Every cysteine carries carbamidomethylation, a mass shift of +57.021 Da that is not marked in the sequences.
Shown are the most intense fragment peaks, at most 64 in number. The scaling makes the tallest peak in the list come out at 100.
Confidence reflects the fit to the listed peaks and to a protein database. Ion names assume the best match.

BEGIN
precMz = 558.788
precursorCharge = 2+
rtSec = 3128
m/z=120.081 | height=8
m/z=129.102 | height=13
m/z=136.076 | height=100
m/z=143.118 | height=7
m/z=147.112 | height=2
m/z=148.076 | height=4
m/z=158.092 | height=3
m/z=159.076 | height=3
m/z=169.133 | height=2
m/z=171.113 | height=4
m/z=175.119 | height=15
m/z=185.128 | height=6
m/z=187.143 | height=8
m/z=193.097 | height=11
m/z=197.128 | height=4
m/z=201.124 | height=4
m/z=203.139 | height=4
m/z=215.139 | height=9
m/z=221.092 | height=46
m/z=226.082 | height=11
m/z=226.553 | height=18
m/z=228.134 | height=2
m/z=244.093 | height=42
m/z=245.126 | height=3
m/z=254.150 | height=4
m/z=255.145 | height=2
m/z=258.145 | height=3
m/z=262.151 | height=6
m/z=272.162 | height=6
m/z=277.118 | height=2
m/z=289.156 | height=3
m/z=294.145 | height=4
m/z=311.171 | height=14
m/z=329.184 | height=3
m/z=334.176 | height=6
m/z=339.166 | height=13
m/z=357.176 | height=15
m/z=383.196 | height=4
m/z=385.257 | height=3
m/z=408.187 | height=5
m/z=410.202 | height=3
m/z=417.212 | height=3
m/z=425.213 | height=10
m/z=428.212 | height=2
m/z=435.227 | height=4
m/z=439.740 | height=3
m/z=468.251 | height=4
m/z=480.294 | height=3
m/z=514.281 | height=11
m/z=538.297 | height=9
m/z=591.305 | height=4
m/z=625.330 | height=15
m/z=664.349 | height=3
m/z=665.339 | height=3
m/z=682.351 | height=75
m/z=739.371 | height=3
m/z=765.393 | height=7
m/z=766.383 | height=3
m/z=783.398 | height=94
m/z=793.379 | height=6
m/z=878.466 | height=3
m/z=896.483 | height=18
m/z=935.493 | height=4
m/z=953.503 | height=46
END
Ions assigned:
- 175.12: y1 +R
- 262.15: y2 +S
- 425.21: y3 +Y
- 538.30: y4 +L
- 625.33: y5 +S
- 682.35: y6 +G
- 783.40: y7 +T
- 896.48: y8 +L
- 953.50: y9 +G
- 221.09: b2 +YG
- 334.18: b3 +L
- 435.23: b4 +T
- 158.09: y1-NH3
- 245.13: y2-NH3
- 408.19: y3-NH3
- 765.39: y7-H2O
- 383.20: y7-H2O++
- 878.47: y8-H2O
- 439.74: y8-H2O++
- 935.49: y9-H2O
- 468.25: y9-H2O++
- 417.21: b4-H2O
- 193.10: a2
- 143.12: internal GL-CO
- 159.08: internal TG
- 171.11: internal GL
- 187.14: internal LT-CO
- 197.13: internal LT-H2O
- 201.12: internal SL
- 215.14: internal LT
- 254.15: internal GLT-H2O
- 258.15: internal GSL
- 272.16: internal GLT
- 329.18: internal GLTG
- 136.08: Y immonium
Candidates:
#1 YGLTGSLYSR (confidence 0.99)
PTMs: none | Calculated mass: 1115.5611 Da | Explained intensity: 72% | Cleavages seen: 9 of 9 | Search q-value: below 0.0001 | From protein: L-glutamate gamma-semialdehyde dehydrogenase (Ferpe_1995, H9UEV0) | Position in protein: 451-460 | Organism: Fervidobacterium pennivorans | Measured neutral mass: 1115.561 Da | Residues the ladder does not order: none

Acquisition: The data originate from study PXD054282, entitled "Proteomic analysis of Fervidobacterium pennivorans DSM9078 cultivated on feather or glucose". The specimen is from Fervidobacterium pennivorans DSM 9078. Conditions of this sample: strain: DSM 9078; genome: CP003260. Protein cleavage by trypsin. What were the spectra measured on? Orbitrap Exploris 480.